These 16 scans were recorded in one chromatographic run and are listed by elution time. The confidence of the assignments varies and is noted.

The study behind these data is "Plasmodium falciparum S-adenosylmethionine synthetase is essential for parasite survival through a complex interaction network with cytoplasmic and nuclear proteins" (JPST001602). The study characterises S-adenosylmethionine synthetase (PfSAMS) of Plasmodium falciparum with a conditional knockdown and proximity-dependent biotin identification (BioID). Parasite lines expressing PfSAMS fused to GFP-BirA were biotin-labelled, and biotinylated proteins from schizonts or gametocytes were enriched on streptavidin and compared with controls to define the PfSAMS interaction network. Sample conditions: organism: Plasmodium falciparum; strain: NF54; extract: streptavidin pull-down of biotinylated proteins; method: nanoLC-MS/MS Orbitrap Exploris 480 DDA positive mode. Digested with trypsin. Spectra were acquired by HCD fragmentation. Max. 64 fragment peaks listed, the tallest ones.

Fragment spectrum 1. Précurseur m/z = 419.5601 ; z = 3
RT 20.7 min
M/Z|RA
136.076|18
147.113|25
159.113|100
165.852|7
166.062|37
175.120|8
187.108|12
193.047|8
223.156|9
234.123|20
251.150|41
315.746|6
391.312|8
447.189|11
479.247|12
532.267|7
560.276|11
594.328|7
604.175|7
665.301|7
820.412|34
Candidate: SVIHPEGYINK
Confidence: 99%
Intensity explained: 62% | Residues whose order the peaks leave open: S1-V2, H4-E6, G7-N10
Annotation: 147.113 (y1), 594.328 (y5), 479.247 (y8++), 187.108 (b2), 159.113 (a2), 223.156 (int(IH-CO)), 251.150 (int(IH)), 447.189 (int(PEGY)), 560.276 (int(PEGYI)), 136.076 (immonium Y)

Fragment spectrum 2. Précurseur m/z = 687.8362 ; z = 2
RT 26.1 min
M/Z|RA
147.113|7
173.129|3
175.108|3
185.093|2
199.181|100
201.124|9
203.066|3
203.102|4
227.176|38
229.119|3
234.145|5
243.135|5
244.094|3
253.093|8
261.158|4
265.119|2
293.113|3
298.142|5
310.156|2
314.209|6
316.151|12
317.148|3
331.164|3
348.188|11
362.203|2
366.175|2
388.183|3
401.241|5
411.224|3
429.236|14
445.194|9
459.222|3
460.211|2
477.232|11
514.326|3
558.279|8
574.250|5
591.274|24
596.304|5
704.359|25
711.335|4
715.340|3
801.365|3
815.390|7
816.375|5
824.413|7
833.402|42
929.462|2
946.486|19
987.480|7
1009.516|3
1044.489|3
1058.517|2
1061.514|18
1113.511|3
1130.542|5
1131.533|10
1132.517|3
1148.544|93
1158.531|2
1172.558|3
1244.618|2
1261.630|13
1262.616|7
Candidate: TTNAYLDSFTNK
Confidence: 90%
Intensity explained: 9% | Residues whose order the peaks leave open: S8-F9
Annotation: 147.113 (y1), 261.158 (y2), 362.203 (y3), 596.304 (y5), 711.335 (y6), 824.413 (y7), 987.480 (y8), 1058.517 (y9), 1172.558 (y10), 203.102 (b2), 317.148 (b3), 388.183 (b4), 185.093 (b2-H2O), 175.108 (a2)
Likely co-fragmented peptide: ILSDIELNENSK, charge 2, m/z 687.86; its peaks: 227.176 (b2), 234.145 (y2), 314.209 (b3), 348.188 (y3), 429.236 (b4), 477.232 (y4), 591.274 (y5), 704.359 (y6), 833.402 (y7), 946.486 (y8), 1061.514 (y9), 1148.544 (y10), 1261.630 (y11)

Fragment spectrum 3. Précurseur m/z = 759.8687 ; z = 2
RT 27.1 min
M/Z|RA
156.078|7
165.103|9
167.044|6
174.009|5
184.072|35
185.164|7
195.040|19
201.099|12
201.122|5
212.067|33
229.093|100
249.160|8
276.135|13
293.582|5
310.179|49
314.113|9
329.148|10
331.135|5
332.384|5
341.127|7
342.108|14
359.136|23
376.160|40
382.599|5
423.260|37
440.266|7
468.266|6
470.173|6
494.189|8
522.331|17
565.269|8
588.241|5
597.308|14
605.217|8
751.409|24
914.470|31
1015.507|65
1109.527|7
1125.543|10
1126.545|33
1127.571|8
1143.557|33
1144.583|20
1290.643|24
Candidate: NNFQTYNDVLYK
Confidence: 99%
Intensity explained: 71% | Residues whose order the peaks leave open: N7-D8, Y11-K12
Annotation: 310.179 (y2), 423.260 (y3), 522.331 (y4), 751.409 (y6), 914.470 (y7), 1015.507 (y8), 1143.557 (y9), 1290.643 (y10), 229.093 (b2), 376.160 (b3), 1125.543 (y9-H2O), 1126.545 (y9-NH3), 212.067 (b2-NH3), 359.136 (b3-NH3), 588.241 (b5-NH3), 201.099 (a2), 276.135 (int(FQ)), 329.148 (int(NDV)), 494.189 (int(TYND))

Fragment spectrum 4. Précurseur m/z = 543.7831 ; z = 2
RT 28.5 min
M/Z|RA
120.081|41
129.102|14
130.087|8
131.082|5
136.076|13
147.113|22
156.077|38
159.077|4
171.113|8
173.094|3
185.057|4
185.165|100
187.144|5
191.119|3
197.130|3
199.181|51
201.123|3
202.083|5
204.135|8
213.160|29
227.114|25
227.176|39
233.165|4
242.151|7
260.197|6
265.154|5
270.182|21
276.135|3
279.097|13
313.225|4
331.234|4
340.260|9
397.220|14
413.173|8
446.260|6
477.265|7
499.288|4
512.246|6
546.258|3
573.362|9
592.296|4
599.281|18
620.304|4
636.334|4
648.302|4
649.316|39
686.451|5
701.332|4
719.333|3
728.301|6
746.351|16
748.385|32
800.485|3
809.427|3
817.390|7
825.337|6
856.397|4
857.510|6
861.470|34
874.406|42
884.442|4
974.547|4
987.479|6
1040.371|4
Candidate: VLGYYC(cam)RR
Confidence: 70%
Competing matches: anything else 30%
Annotation: 817.390 (y5), 874.406 (y6), 987.479 (y7), 213.160 (b2), 270.182 (b3), 185.165 (a2), 136.076 (immonium Y)
Likely co-fragmented peptide: LLLVGDSSVGK, charge 2, m/z 544.32; its peaks: 147.113 (y1), 204.135 (y2), 227.176 (b2), 340.260 (b3), 477.265 (y5), 592.296 (y6), 649.316 (y7), 748.385 (y8), 861.470 (y9)

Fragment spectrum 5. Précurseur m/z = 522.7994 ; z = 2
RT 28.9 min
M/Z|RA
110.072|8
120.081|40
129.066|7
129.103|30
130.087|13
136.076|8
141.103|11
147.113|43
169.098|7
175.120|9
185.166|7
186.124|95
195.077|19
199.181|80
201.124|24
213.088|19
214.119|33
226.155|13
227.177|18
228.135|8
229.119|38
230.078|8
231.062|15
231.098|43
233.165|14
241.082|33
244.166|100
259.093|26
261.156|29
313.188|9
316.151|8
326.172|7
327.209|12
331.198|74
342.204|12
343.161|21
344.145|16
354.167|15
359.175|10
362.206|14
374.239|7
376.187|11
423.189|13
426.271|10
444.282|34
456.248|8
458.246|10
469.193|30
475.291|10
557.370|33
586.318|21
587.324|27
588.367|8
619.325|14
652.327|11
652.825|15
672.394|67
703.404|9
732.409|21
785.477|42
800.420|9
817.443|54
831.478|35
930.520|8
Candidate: NVVINMLNK
Confidence: 99%
Intensity explained: 24% | Residues whose order the peaks leave open: N1-V2, N5-M6
Annotation: 147.113 (y1), 261.156 (y2), 374.239 (y3), 619.325 (y5), 732.409 (y6), 831.478 (y7), 214.119 (b2), 313.188 (b3), 426.271 (b4), 129.103 (y1-H2O), 130.087 (y1-NH3), 186.124 (a2), 359.175 (int(INM)), 458.246 (int(VINM))
Likely co-fragmented peptide: EELDILSPK, charge 2, m/z 522.29; its peaks: 244.166 (y2), 259.093 (b2), 331.198 (y3), 444.282 (y4), 557.370 (y5), 672.394 (y6), 785.477 (y7)

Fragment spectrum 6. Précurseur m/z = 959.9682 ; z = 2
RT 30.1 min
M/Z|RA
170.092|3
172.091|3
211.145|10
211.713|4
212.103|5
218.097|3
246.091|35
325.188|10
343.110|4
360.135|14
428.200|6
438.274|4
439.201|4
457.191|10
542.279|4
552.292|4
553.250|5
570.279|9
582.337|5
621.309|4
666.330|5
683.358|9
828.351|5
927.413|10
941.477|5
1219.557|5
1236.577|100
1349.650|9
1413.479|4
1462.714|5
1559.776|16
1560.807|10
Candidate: NMNPLIPTEEEQNVYK
Confidence: 90%
Intensity explained: 80% | Residues whose order the peaks leave open: N1-M2, P7-K16
Annotation: 1236.577 (y10), 1349.650 (y11), 1462.714 (y12), 1559.776 (y13), 246.091 (b2), 360.135 (b3), 457.191 (b4), 570.279 (b5), 683.358 (b6), 1219.557 (y10-NH3), 343.110 (b3-NH3), 553.250 (b5-NH3), 666.330 (b6-NH3), 218.097 (a2), 542.279 (a5), 211.145 (int(PL)), 212.103 (int(NP)), 325.188 (int(NPL)), 438.274 (int(NPLI))

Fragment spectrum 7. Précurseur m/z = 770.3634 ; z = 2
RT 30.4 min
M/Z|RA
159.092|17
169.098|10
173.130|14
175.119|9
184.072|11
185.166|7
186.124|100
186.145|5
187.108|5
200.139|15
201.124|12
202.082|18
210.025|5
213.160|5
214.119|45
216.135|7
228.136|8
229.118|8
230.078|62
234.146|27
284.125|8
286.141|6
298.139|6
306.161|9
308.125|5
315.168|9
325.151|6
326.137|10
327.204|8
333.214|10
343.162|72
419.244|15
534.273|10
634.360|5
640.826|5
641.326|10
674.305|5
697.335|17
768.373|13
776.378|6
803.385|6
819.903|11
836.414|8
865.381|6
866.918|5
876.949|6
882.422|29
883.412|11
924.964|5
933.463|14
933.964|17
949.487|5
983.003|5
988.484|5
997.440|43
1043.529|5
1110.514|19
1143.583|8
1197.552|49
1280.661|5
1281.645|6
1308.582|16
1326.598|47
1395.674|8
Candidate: NVESLDNAYDIMR
Confidence: 99%
Intensity explained: 58% | Residues whose order the peaks leave open: N1-V2
Annotation: 175.119 (y1), 306.161 (y2), 419.244 (y3), 534.273 (y4), 697.335 (y5), 768.373 (y6), 882.422 (y7), 997.440 (y8), 1110.514 (y9), 1197.552 (y10), 1326.598 (y11), 214.119 (b2), 343.162 (b3), 865.381 (y7-NH3), 1308.582 (y11-H2O), 325.151 (b3-H2O), 326.137 (b3-NH3), 186.124 (a2), 315.168 (a3), 173.130 (int(SL-CO)), 201.124 (int(SL)), 229.118 (int(VE))
Likely co-fragmented peptide: NDLVNLSGVDHGHLTSEWVSK, charge 3, m/z 769.72; its peaks: 230.078 (b2), 234.146 (y2), 333.214 (y3), 836.414 (y7), 1143.583 (y10), 1395.674 (y12)

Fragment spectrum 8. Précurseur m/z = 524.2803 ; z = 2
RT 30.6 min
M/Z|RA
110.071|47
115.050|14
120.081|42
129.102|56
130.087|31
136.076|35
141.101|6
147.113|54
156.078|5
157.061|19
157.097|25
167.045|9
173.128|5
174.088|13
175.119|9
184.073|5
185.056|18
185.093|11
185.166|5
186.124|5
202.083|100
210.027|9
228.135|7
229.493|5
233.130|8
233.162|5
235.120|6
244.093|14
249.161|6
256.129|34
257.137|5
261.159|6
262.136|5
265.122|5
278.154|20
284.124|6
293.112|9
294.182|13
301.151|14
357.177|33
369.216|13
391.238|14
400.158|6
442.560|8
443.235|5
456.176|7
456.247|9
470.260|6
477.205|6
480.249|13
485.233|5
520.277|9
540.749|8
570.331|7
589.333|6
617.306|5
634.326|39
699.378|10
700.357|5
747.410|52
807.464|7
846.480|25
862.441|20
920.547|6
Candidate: SNVLNEIMK
Confidence: 99%
Intensity explained: 50% | Residues whose order the peaks leave open: S1-N2
Annotation: 147.113 (y1), 278.154 (y2), 391.238 (y3), 520.277 (y4), 634.326 (y5), 747.410 (y6), 846.480 (y7), 202.083 (b2), 301.151 (b3), 129.102 (y1-H2O), 130.087 (y1-NH3), 184.073 (b2-H2O), 185.056 (b2-NH3), 284.124 (b3-NH3), 174.088 (a2), 357.177 (int(LNE)), 456.247 (int(VLNE)), 470.260 (int(LNEI))

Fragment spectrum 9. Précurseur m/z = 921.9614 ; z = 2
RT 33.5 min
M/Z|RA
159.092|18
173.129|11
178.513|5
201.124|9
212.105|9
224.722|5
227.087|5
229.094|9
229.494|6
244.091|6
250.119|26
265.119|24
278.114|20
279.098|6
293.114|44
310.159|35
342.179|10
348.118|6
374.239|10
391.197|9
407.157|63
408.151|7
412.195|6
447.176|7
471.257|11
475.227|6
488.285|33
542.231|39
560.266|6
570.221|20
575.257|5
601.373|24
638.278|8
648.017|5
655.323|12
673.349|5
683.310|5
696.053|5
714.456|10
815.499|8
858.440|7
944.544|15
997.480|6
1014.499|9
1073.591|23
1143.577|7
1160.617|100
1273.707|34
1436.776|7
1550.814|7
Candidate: YENYISEETIINNIK
Confidence: 99%
Intensity explained: 72% | Residues whose order the peaks leave open: Y1-E2, N13-K15
Annotation: 374.239 (y3), 488.285 (y4), 601.373 (y5), 714.456 (y6), 815.499 (y7), 944.544 (y8), 1073.591 (y9), 1160.617 (y10), 1273.707 (y11), 1436.776 (y12), 1550.814 (y13), 293.114 (b2), 407.157 (b3), 570.221 (b4), 683.310 (b5), 471.257 (y4-NH3), 1143.577 (y10-NH3), 265.119 (a2), 173.129 (int(IS-CO)), 201.124 (int(IS)), 229.094 (int(NN)), 244.091 (int(EN)), 250.119 (int(NY-CO)), 278.114 (int(NY)), 342.179 (int(INN)), 391.197 (int(NYI)), 447.176 (int(SEET))

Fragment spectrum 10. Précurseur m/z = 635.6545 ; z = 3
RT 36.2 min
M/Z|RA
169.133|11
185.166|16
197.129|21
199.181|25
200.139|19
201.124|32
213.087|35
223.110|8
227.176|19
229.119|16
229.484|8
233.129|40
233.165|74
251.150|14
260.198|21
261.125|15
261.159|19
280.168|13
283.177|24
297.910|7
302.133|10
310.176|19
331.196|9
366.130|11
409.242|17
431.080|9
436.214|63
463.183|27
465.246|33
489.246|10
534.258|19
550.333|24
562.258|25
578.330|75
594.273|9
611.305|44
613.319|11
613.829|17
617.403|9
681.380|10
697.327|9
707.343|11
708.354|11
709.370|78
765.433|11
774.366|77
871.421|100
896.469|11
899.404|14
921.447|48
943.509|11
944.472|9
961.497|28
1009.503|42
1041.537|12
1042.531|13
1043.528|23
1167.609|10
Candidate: VDIHLMPDLPYSDVYK
Confidence: 99%
Intensity explained: 57% | Residues whose order the peaks leave open: V1-H4, P7-D8, S12-D13, Y15-K16
Annotation: 310.176 (y2), 409.242 (y3), 611.305 (y5), 774.366 (y6), 871.421 (y7), 436.214 (y7++), 465.246 (b4), 233.129 (b4++), 578.330 (b5), 709.370 (b6), 921.447 (b8), 594.273 (y5-NH3), 550.333 (a5), 681.380 (a6), 201.124 (int(DI-CO)), 213.087 (int(PD)), 229.119 (int(DI)), 251.150 (int(IH)), 261.125 (int(PY)), 302.133 (int(SDV)), 366.130 (int(YSD)), 463.183 (int(PYSD))

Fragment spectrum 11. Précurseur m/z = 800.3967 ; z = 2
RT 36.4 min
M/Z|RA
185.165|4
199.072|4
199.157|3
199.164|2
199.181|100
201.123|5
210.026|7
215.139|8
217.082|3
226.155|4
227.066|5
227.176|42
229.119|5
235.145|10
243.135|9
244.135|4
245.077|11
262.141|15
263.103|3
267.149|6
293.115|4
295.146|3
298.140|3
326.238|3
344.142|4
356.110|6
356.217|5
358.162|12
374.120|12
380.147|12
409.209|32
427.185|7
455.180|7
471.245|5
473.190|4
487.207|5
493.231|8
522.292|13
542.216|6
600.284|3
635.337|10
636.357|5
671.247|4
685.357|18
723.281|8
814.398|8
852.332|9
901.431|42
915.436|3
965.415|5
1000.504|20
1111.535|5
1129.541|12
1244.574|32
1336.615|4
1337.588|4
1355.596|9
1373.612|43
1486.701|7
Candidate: LLEDEVSEYIFDK
Confidence: 99%
Intensity explained: 81% | Residues whose order the peaks leave open: D12-K13
Annotation: 262.141 (y2), 409.209 (y3), 522.292 (y4), 685.357 (y5), 814.398 (y6), 901.431 (y7), 1000.504 (y8), 1129.541 (y9), 1244.574 (y10), 1373.612 (y11), 1486.701 (y12), 227.176 (b2), 356.217 (b3), 471.245 (b4), 600.284 (b5), 915.436 (b8), 1111.535 (y9-H2O), 1355.596 (y11-H2O), 199.181 (a2), 199.072 (int(SE-H2O)), 201.123 (int(EV-CO)), 215.139 (int(LE-CO)), 217.082 (int(SE)), 227.066 (int(ED-H2O)), 229.119 (int(EV)), 243.135 (int(LE)), 245.077 (int(ED)), 263.103 (int(FD)), 293.115 (int(EY)), 356.110 (int(EDE-H2O)), 358.162 (int(LED)), 374.120 (int(EDE)), 380.147 (int(SEY)), 473.190 (int(EDEV)), 487.207 (int(LEDE)), 493.231 (int(SEYI))

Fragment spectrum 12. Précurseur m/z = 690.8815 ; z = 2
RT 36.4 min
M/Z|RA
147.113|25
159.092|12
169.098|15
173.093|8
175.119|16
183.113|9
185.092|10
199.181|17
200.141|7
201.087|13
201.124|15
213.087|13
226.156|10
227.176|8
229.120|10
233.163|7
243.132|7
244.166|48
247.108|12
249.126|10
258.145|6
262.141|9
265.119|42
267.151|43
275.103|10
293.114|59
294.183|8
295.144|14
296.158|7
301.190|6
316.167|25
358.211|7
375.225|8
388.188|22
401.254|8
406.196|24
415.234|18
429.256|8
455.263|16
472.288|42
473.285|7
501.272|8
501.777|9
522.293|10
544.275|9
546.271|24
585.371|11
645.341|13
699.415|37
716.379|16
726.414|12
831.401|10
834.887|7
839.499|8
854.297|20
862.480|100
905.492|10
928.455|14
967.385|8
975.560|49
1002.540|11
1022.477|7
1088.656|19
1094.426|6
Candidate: EYLIYNIPSLR
Confidence: 99%
Intensity explained: 48% | Residues whose order the peaks leave open: E1-Y2, P8-L10
Annotation: 175.119 (y1), 472.288 (y4), 585.371 (y5), 699.415 (y6), 862.480 (y7), 975.560 (y8), 1088.656 (y9), 293.114 (b2), 406.196 (b3), 358.211 (y3-NH3), 455.263 (y4-NH3), 275.103 (b2-H2O), 388.188 (b3-H2O), 501.272 (b4-H2O), 265.119 (a2), 183.113 (int(SL-H2O)), 185.092 (int(PS)), 199.181 (int(LI-CO)), 201.124 (int(SL)), 227.176 (int(LI))

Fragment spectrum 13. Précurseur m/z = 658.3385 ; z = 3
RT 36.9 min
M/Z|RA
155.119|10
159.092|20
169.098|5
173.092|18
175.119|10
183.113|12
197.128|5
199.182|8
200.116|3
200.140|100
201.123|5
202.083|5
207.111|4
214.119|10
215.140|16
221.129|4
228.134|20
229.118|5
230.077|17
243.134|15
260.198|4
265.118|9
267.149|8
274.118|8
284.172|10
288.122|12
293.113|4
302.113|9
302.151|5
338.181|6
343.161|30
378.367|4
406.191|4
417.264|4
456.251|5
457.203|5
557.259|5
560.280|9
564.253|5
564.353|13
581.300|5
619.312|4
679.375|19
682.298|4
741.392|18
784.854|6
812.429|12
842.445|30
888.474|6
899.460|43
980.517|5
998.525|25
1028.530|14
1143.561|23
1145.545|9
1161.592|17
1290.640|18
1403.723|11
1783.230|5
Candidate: NINDIIEYVSASQIEHK
Confidence: 99%
Intensity explained: 59% | Residues whose order the peaks leave open: N1-I2, N3-D4, S12-I14, H16-K17
Annotation: 284.172 (y2), 207.111 (y3++), 741.392 (y6), 899.460 (y8), 998.525 (y9), 581.300 (y10++), 1290.640 (y11), 1403.723 (y12), 228.134 (b2), 457.203 (b4), 812.429 (b7), 1161.592 (b10), 267.149 (y2-NH3), 980.517 (y9-H2O), 1143.561 (b10-H2O), 200.140 (a2), 201.123 (int(DI-CO)), 202.083 (int(ND-CO)), 215.140 (int(IE-CO)), 229.118 (int(DI)), 230.077 (int(ND)), 243.134 (int(IE)), 265.118 (int(EY-CO)), 293.113 (int(EY)), 343.161 (int(IND))

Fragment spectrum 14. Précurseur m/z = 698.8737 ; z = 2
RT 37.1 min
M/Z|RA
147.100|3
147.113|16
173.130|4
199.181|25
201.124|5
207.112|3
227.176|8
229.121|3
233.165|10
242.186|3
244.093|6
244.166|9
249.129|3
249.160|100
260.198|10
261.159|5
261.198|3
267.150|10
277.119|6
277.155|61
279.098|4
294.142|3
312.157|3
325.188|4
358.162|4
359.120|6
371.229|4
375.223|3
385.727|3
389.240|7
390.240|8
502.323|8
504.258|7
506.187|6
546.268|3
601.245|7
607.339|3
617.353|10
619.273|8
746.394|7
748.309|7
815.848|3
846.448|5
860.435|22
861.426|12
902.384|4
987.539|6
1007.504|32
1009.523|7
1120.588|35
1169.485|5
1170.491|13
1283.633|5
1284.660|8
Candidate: IYLFNEDIEIK
Confidence: 99%
Intensity explained: 66% | Residues whose order the peaks leave open: I1-Y2
Annotation: 147.113 (y1), 260.198 (y2), 389.240 (y3), 502.323 (y4), 617.353 (y5), 746.394 (y6), 860.435 (y7), 1007.504 (y8), 504.258 (y8++), 1120.588 (y9), 277.155 (b2), 390.240 (b3), 242.186 (y2-H2O), 371.229 (y3-H2O), 249.160 (a2), 201.124 (int(DI-CO)), 229.121 (int(DI)), 233.165 (int(LF-CO)), 244.093 (int(NE)), 261.159 (int(LF)), 358.162 (int(EDI)), 359.120 (int(NED)), 506.187 (int(FNED))

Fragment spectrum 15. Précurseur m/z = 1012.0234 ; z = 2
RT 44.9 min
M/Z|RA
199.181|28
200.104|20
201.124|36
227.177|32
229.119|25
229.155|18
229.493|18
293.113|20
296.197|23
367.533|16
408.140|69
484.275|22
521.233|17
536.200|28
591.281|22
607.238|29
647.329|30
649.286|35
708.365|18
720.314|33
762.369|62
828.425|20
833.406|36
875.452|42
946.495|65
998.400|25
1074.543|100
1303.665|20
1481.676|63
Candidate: LIEQYDLAQYEDIISIP
Confidence: 99%
Intensity explained: 68% | Residues whose order the peaks leave open: E3-Q4, Y10-D12, I13-S15, I16-P17
Annotation: 229.155 (y2), 227.177 (b2), 484.275 (b4), 647.329 (b5), 762.369 (b6), 875.452 (b7), 946.495 (b8), 1074.543 (b9), 1481.676 (b12), 199.181 (a2), 200.104 (int(AQ)), 201.124 (int(IS)), 229.119 (int(DL)), 293.113 (int(YE)), 408.140 (int(YED)), 536.200 (int(EQYD))

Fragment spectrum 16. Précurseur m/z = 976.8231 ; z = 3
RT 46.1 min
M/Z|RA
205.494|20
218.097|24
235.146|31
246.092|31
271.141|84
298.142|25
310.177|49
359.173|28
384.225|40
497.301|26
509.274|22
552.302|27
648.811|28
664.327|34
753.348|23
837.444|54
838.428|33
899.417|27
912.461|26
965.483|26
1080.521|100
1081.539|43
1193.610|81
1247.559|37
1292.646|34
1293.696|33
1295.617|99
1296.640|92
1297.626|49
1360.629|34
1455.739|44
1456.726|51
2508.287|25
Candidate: GVNIINEGDYGDLLYVIDQGEVEIYK
Confidence: 90%
Intensity explained: 42% | Residues whose order the peaks leave open: G1-N3, I5-D12, Y15-V16, G20-V22, E23-I24, Y25-K26
Annotation: 310.177 (y2), 552.302 (y4), 837.444 (y7), 965.483 (y8), 1080.521 (y9), 1193.610 (y10), 1455.739 (y12), 271.141 (b3), 384.225 (b4), 1247.559 (b12), 1360.629 (b13)